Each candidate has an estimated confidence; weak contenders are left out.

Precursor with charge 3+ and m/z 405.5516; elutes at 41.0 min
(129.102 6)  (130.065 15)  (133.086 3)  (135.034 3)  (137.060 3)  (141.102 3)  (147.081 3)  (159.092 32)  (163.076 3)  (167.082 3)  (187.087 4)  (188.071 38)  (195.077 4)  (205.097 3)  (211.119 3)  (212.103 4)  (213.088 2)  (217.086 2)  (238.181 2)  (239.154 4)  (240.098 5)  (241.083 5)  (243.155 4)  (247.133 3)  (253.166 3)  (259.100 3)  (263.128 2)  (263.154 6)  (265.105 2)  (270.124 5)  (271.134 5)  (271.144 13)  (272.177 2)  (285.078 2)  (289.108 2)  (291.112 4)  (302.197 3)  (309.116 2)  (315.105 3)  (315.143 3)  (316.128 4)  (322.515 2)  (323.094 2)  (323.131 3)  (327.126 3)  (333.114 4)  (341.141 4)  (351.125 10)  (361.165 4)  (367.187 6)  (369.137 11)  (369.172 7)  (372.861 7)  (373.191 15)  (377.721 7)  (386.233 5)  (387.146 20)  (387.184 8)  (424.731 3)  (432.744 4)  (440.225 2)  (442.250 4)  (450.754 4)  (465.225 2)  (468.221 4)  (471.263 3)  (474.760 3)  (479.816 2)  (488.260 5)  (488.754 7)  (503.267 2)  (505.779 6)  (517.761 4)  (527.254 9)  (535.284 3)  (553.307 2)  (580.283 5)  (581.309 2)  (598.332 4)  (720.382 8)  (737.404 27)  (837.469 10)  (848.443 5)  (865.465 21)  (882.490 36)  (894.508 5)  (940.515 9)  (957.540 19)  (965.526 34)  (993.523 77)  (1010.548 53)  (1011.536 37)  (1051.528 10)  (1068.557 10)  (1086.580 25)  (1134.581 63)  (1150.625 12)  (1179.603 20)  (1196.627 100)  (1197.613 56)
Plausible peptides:
#1 QEARLRQQW, firm, 99%
Mods: none
Elemental formula: C52H83N19O15
Calculated monoisotopic mass: 1213.6316 Da
Precursor error: +1.1 ppm
Bonds covered: 6 of 8
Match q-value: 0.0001
Source protein: Trichoplein keratin filament-binding protein (TCHP, Q9BT92)
Measured neutral mass: 1213.633 Da
Fragment annotation: 159.092 = imm(W), 187.087 = y1-H2O, 205.097 = y1, 240.098 = b2-H2O, 241.083 = b2-NH3, 315.143 = y2-H2O, 316.128 = y2-NH3, 377.721 = b6++, 432.744 = b7-H2O++, 468.221 = b4-NH3, 505.779 = b8++, 535.284 = y8-NH3++, 581.309 = b5-NH3, 598.332 = b5, 737.404 = b6-NH3, 865.465 = b7-NH3, 882.490 = b7, 940.515 = y7-NH3, 957.540 = y7, 993.523 = b8-NH3, 1010.548 = b8, 1086.580 = y8

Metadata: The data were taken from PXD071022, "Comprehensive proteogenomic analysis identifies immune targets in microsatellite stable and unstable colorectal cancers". Taxon: Homo sapiens. Sample conditions: material: primary tumor tissue (sigmoid colon); clinical group: colon adenocarcinoma; extract: HLA class I peptides (W6/32 immunoprecipitation). Prep note: protease digestion skipped. What were the spectra measured on? Orbitrap Ascend.